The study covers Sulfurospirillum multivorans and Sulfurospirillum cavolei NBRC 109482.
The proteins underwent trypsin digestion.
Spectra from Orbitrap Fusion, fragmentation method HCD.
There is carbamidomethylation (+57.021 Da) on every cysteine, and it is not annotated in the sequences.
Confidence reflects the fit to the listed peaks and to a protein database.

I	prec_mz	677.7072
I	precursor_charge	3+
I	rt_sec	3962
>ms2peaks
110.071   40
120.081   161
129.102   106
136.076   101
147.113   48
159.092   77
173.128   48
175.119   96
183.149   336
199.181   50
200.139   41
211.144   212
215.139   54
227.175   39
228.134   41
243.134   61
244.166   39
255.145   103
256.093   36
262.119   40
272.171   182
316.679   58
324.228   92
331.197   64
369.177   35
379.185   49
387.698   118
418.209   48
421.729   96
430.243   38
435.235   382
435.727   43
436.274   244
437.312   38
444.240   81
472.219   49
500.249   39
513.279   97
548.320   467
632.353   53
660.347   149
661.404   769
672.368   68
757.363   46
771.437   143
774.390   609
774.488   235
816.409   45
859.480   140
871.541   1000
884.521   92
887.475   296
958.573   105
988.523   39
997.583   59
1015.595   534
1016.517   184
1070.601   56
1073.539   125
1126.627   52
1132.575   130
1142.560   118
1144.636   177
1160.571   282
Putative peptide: LRENFNLEGSPILLYPR (confidence 99%)
Monoisotopic mass: 2030.0949 Da; Mass error: +2.4 ppm; Matched intensity: 88%; Bonds covered: 13 of 16; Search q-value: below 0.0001; Protein: GTPase Der (der, A0AA86E0G0); Location: 452-468; Species: Sulfurospirillum multivorans; Order not shown by the fragments: L1-N4
Ions assigned:
y7 871.54
y5 661.40
b6 774.39
y9 1015.60
y4 548.32
y3 435.24
int PI-CO 183.15
b7 887.48
b10 1160.57
y7++ 436.27
y6 774.49
int PI 211.14
b8 1016.52
y2 272.17
y10 1144.64
imm(F) 120.08
b5 660.35
a7 859.48
a10 1132.58
b9 1073.54
b10-H2O 1142.56
b6++ 387.70
y8 958.57
y2-NH3 255.15
imm(Y) 136.08
b4 513.28
y1 175.12
int PIL 324.23
b7++ 444.24
int LE 243.13
y9-H2O 997.58
int LE-CO 215.14
a5 632.35
y10-H2O 1126.63
int IL-CO 199.18
b6-NH3++ 379.19
y3-NH3 418.21
b6-NH3 757.36
b7-NH3++ 435.73
int NL-CO 200.14
int NL 228.13
int NF 262.12
b8-NH3++ 500.25
int IL 227.18
a8 988.52
int PILL 437.31